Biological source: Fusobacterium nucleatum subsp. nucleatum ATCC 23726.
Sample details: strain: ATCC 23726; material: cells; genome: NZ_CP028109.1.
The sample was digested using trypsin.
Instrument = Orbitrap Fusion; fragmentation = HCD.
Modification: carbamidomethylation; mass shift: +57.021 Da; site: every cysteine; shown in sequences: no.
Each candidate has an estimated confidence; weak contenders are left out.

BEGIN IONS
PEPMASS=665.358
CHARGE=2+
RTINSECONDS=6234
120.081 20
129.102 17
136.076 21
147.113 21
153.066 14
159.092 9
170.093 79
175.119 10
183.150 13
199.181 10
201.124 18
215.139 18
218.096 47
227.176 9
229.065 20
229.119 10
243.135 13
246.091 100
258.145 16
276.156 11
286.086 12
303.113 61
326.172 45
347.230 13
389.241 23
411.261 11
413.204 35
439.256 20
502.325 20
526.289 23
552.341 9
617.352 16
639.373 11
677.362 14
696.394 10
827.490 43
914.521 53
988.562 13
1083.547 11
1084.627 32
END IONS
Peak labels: y1 +K (147.113), y2 +E (276.156), y3 +L (389.241), y4 +I (502.325), y5 +D (617.352), y7 +PI (827.490), y8 +S (914.521), y10 +GI (1084.627), b2 +NM (246.091), b3 +G (303.113), y1-H2O (129.102), y2-H2O (258.145), b2-NH3 (229.065), b3-NH3 (286.086), a2 (218.096), int. IL-CO (199.181), int. IS (201.124), int. LE-CO (215.139), int. IL (227.176), int. ID (229.119), int. LE (243.135), int. PID (326.172), int. ISPI (411.261), int. SPID (413.204), int. PIDI (439.256), int. PIDIL (552.341)
Assignment: NMGISPIDILEK
Posterior probability: 99%
Cleavages seen: 9 of 11
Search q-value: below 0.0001
Organism: Fusobacterium nucleatum
Observed mass: 1328.701 Da